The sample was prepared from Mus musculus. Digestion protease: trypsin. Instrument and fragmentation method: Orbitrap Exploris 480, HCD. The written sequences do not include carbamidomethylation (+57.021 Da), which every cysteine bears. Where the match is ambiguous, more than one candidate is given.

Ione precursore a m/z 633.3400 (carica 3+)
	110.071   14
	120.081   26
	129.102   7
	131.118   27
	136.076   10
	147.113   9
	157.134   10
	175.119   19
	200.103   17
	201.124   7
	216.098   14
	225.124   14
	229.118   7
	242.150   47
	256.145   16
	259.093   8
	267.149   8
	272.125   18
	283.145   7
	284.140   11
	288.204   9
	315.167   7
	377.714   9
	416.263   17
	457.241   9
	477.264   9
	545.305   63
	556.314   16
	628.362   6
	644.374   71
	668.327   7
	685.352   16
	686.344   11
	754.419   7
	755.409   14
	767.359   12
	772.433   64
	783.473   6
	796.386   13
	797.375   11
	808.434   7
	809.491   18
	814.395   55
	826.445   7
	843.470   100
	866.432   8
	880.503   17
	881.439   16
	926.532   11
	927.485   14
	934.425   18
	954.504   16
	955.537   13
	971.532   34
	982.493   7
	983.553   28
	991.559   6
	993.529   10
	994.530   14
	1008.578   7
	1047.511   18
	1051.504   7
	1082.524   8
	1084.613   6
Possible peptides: {"LQSQVEELQAQVEQLR": 0.99}
Molecular formula: C80H136N24O29
Matched intensity: 63%
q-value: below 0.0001
Protein: Cerebellar degeneration-related protein 2-like (Cdr2l, A2A6T1)
Precursor neutral mass: 1896.998 Da
Fragment annotation: 175.119 [y1], 200.103 [int(QA)], 201.124 [int(VE-CO)], 216.098 [int(QS)], 225.124 [b2-NH3], 229.118 [int(VE)], 242.150 [b2], 259.093 [int(EE)], 288.204 [y2], 315.167 [int(SQV)], 377.714 [y6-H2O++], 416.263 [y3], 457.241 [b4], 477.264 [y8-H2O++], 545.305 [y4], 556.314 [b5], 644.374 [y5], 668.327 [b6-NH3], 685.352 [b6], 754.419 [y6-H2O], 755.409 [y6-NH3], 772.433 [y6], 796.386 [b7-H2O], 797.375 [b7-NH3], 814.395 [b7], 826.445 [y7-NH3], 843.470 [y7], 927.485 [b8], 954.504 [y8-NH3], 971.532 [y8], 1084.613 [y9]